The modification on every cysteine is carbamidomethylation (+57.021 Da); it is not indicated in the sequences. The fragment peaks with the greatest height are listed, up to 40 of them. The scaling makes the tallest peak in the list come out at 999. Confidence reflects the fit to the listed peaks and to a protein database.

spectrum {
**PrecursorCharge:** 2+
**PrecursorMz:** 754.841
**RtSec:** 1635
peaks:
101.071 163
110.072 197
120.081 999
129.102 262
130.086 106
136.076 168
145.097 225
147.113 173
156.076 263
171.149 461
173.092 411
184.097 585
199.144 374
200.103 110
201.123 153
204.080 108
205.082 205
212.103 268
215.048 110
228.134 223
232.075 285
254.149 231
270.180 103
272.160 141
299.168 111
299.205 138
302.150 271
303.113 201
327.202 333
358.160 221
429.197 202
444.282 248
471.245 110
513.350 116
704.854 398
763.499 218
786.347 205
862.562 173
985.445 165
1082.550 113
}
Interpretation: K[+100.0160]EIEDAAQFATAD
Conf.: 0.75
Lower-ranked matches: nothing close
Precursor neutral mass: 1507.667 Da
Annotation:
- imm F, 120.081
- b2, 358.160
- b6, 786.347
- y2, 205.082
- b7²⁺, 429.197
- b8, 985.445
- imm Q, 101.071
- a1, 201.123
- b3, 471.245

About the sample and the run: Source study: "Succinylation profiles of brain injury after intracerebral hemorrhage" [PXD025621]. Organism: Mus musculus. Sample conditions: strain: C57BL/6; material: brain tissue; treatment: sham (saline injection); time: 3 days after surgery; extract: succinyllysine-enriched peptides. Proteolysis was carried out with trypsin. These are HCD spectra acquired on Q Exactive HF.